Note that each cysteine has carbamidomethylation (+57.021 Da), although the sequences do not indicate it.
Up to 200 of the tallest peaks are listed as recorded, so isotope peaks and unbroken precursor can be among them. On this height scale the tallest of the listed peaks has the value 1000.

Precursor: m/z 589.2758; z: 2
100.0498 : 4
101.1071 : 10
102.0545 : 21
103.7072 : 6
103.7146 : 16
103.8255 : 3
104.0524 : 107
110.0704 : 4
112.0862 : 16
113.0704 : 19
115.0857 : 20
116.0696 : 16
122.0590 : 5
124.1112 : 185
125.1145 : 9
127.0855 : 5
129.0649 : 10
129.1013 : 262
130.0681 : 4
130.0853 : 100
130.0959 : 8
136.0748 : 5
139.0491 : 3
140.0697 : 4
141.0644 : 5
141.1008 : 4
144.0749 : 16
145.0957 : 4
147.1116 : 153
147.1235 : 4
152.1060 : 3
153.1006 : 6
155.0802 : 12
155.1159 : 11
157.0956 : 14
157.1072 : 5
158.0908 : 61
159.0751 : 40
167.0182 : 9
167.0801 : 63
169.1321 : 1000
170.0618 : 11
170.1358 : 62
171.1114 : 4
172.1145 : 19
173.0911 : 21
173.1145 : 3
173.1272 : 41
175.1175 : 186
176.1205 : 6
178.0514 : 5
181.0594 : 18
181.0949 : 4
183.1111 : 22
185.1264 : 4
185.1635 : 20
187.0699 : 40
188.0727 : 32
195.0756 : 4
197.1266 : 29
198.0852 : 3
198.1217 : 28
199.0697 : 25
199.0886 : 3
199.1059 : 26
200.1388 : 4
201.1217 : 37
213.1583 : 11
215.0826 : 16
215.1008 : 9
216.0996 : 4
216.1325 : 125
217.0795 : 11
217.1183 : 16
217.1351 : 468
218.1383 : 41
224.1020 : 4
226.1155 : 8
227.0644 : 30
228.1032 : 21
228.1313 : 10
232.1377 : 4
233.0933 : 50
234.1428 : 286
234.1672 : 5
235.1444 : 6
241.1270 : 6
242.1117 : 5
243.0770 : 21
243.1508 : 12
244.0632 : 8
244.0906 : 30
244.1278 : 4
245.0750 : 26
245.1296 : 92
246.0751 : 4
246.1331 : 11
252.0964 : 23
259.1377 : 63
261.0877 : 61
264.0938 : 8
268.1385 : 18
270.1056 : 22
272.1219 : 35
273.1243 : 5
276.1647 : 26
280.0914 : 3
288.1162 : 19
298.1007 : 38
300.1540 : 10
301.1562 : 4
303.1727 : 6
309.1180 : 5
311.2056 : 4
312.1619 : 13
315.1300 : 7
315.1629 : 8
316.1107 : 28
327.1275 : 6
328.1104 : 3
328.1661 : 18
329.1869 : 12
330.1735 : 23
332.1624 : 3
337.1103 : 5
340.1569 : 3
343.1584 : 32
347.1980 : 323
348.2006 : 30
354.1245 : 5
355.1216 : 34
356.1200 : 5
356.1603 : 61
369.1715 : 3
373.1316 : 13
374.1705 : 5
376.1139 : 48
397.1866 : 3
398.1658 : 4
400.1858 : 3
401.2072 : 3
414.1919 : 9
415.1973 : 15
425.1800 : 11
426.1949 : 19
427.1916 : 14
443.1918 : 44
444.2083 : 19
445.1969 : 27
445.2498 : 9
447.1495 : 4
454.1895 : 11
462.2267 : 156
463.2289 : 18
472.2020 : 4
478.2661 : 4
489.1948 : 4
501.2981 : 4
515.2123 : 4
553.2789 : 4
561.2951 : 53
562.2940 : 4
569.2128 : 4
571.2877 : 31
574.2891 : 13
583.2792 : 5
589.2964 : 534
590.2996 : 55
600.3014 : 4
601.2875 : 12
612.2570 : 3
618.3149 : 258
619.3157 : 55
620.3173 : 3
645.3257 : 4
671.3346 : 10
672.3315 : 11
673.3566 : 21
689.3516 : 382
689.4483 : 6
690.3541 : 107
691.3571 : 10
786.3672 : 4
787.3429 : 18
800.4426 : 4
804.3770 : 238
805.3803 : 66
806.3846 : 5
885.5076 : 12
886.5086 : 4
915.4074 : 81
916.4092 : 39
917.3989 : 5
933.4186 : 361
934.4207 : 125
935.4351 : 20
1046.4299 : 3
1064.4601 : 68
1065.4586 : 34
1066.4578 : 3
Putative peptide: LMEDAGVDATR, 0.99
Modified residues: none
Theoretical neutral mass: 1176.5445 Da
Share of listed intensity explained: 55%
Bond coverage: 10 of 10
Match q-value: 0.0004
Taxon: Streptomyces coelicolor
Fragment matches: 102.0545 = imm(E); 104.0524 = imm(M); 112.0862 = imm(R-NH3); 129.0649 = AG internal; 129.1013 = GV-CO internal; 145.0957 = AT-CO internal; 155.0802 = AT-H2O internal; 157.0956 = GV internal; 157.1072 = y(1)-H2O; 158.0908 = y(1)-NH3; 159.0751 = DA-CO internal; 173.0911 = AT internal; 175.1175 = y(1); 176.1205 = y(1) iso1; 187.0699 = DA internal; 215.1008 = VD internal; 217.0795 = ED-CO internal; 217.1351 = a(2); 218.1383 = a(2) iso1; 227.0644 = ED-H2O internal; 228.1313 = AGV internal; 233.0933 = ME-CO internal; 243.0770 = ME-H2O internal; 244.0906 = DAG internal; 245.0750 = ED internal; 245.1296 = b(2); 246.1331 = b(2) iso1; 259.1377 = y(2)-NH3; 261.0877 = ME internal; 270.1056 = DAT-H2O internal; 272.1219 = GVD internal; 273.1243 = GVD internal iso1; 276.1647 = y(2); 288.1162 = DAT internal; 298.1007 = EDA-H2O internal; 316.1107 = EDA internal; 329.1869 = y(3)-H2O; 330.1735 = y(3)-NH3; 343.1584 = DAGV internal; 347.1980 = y(3); 348.2006 = y(3) iso1; 356.1603 = b(3)-H2O; 373.1316 = EDAG internal; 374.1705 = b(3); 376.1139 = MED internal; 445.1969 = y(4)-NH3; 447.1495 = MEDA internal; 462.2267 = y(4); 463.2289 = y(4) iso1; 489.1948 = b(4); 561.2951 = y(5); 562.2940 = y(5) iso1; 600.3014 = y(6)-H2O; 601.2875 = y(6)-NH3; 618.3149 = y(6); 619.3157 = y(6) iso1; 620.3173 = y(6) iso2; 671.3346 = y(7)-H2O; 672.3315 = y(7)-NH3; 689.3516 = y(7); 690.3541 = y(7) iso1; 691.3571 = y(7) iso2; 786.3672 = y(8)-H2O; 804.3770 = y(8); 805.3803 = y(8) iso1; 806.3846 = y(8) iso2; 915.4074 = y(9)-H2O; 916.4092 = y(9)-H2O iso1; 933.4186 = y(9); 934.4207 = y(9) iso1; 1064.4601 = y(10); 1065.4586 = y(10) iso1; 1066.4578 = y(10) iso2

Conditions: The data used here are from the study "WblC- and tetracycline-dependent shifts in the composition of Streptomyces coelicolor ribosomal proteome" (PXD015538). Organism of origin: Streptomyces coelicolor A3(2). Sample details: strain: A3(2); material: 70S ribosome fraction; genotype: wblC deletion mutant; treatment: tetracycline; dose: 0.25 µg/ml; time: 2 h. The protein sample was treated with trypsin for digestion. The measurements used Q Exactive as the mass spectrometer and HCD for fragmentation.